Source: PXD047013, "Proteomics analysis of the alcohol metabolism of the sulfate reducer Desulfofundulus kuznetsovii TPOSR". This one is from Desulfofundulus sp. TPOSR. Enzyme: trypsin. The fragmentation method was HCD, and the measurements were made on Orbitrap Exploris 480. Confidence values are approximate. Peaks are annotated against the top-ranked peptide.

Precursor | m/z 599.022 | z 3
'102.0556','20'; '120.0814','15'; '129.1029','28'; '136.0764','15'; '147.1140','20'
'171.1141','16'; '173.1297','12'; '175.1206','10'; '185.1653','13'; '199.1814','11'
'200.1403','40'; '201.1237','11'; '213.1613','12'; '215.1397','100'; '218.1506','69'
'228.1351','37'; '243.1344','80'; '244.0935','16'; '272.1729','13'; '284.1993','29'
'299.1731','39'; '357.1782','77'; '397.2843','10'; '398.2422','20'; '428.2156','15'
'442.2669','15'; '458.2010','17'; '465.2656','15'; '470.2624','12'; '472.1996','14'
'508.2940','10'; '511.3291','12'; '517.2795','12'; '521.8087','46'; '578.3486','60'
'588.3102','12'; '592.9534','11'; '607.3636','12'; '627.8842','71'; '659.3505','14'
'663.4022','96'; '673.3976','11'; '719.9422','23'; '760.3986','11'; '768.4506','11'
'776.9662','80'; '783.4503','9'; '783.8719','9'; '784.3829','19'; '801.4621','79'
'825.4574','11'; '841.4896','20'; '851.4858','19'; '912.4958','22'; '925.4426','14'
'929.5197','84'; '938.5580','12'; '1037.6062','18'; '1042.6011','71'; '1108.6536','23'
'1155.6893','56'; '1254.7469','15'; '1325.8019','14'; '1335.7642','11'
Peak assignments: 215.1397 a2 | 663.4022 y13^2 | 929.5197 y9 | 776.9662 y15^2 | 243.1344 b2 | 801.4621 y8 | 357.1782 b3 | 627.8842 y12^2 | 1042.6011 y10 | 218.1506 y2 | 578.3486 y11^2 | 1155.6893 y11 | 521.8087 y10^2 | 200.1403 y2-H2O | 299.1731 internal NLA | 228.1351 internal NL | 284.1993 internal LAV | 129.1029 y1-H2O | 719.9422 y14^2 | 912.4958 y9-NH3 | 841.4896 y16^2 | 147.1140 y1 | 102.0556 Imm-E | 398.2422 internal NLAV | 244.0935 internal EN | 171.1141 internal AV | 1254.7469 y12 | 465.2656 y9^2 | 442.2669 a4 | 428.2156 internal ENLA | 1325.8019 y13 | 185.1653 internal VL-CO | 213.1613 internal VL | 470.2624 b4 | 768.4506 y15-NH3^2 | 201.1237 y2-NH3 | 673.3976 y6 | 397.2843 internal LAVL | 783.4503 y8-H2O
Possible identities: {"LENLAVLLQGALRADAK": "very high, 99%"}
PTMs: none
Calculated mass: 1794.0363 Da
Cleavages seen: 12 of 16
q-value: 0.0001